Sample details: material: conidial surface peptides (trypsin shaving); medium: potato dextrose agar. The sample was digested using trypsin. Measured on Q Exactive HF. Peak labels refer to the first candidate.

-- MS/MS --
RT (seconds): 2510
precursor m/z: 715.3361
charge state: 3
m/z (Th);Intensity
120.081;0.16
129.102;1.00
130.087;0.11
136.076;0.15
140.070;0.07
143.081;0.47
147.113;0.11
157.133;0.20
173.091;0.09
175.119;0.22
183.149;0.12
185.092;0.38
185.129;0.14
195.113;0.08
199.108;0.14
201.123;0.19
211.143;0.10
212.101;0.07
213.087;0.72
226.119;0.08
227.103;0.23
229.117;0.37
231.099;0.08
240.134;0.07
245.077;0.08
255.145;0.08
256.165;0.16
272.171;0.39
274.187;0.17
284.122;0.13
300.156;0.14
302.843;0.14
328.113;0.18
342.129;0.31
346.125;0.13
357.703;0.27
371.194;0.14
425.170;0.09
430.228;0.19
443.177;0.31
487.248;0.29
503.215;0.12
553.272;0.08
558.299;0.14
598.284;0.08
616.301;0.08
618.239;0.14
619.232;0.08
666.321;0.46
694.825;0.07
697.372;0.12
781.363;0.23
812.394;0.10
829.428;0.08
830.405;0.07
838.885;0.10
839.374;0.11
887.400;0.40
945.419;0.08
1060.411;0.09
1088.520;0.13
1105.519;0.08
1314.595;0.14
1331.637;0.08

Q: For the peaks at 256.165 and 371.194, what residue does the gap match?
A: The separation is 115.029, consistent with aspartate (D) at residue mass 115.027.

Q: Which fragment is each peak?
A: y1 +R at 175.119 | y2 +P at 272.171 | y6²⁺ at 357.703 | y7 +D at 829.428 | y9²⁺ +FE at 553.272 | y11 +PE at 1331.637 | y11²⁺ at 666.321 | y13²⁺ +ET at 781.363 | y14²⁺ +D at 838.885 | y15²⁺ +P at 887.400 | b2 +AA at 143.081 | b3 +I at 256.165 | b4 +D at 371.194 | y2-NH3 at 255.145 | y6-NH3 at 697.372 | y7-NH3 at 812.394 | y9-NH3 at 1088.520 | y11-NH3 at 1314.595 | int AID at 300.156 | int DPD at 328.113 | int PDE at 342.129 | int DET at 346.125 | int PDET at 443.177 | int PEFE at 503.215 | int PEFED at 618.239 | Imm-F at 120.081

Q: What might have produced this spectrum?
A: AAIDPDETPEFEDGQTRPR - confident

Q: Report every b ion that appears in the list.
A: b2, b3 and b4.

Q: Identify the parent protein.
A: FK506-binding protein 4 (fpr4, Q4WMV5, Aspergillus fumigatus), residues 36 to 54 (other genes whose proteins hold it: 4).

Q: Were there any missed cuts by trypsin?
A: It has none.

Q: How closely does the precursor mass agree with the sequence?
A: Error in ppm: +2.2 (calculated m/z 715.3345).